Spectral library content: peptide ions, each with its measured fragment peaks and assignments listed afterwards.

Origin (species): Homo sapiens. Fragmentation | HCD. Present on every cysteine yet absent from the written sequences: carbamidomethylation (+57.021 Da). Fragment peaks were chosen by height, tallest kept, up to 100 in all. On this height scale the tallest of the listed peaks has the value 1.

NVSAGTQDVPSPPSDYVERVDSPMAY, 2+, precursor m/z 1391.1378
116.446	0.05
126.642	0.04
186.123	0.23 (a2)
214.119	0.34 (b2)
229.100	0.12 (internal PM)
234.329	0.06
283.142	0.07 (b3-H2O)
300.135	0.08 (internal PMA)
301.149	0.07 (b3)
354.178	0.10 (b4-H2O)
384.152	0.07
402.161	0.08 (internal GTQD)
433.153	0.06
444.203	0.07
473.196	0.07
481.210	0.47 (y4)
501.230	0.09
530.257	0.12 (b6)
542.221	0.24
560.231	0.28
568.243	0.08 (y5)
623.278	0.09
640.303	0.07 (b7-H2O)
641.287	0.30 (b7-NH3)
658.316	0.08 (b7)
659.303	0.28 (internal PPSDYV)
738.293	0.07
755.327	0.12 (b8-H2O)
756.325	0.19 (b8-NH3)
773.343	0.51 (b8)
827.386	0.06
837.369	0.20
854.405	0.50 (b9-H2O)
855.390	0.41 (b9-NH3)
856.381	0.08
863.396	0.11 (y15²⁺)
872.408	0.75 (b9)
938.439	0.08 (y8)
956.440	0.09
1056.495	0.09 (b11)
1067.483	0.08 (y9)
1068.475	0.08
1158.529	0.09
1242.078	0.07
1329.594	0.18
1342.617	0.12
1382.590	0.10
1725.790	0.44 (y15)
1727.736	0.21
1728.780	0.08
1813.784	0.07
1892.851	0.06 (y17-NH3)
1909.873	1.00 (y17)
1911.832	0.63
2635.728	0.07
P(correct): 99%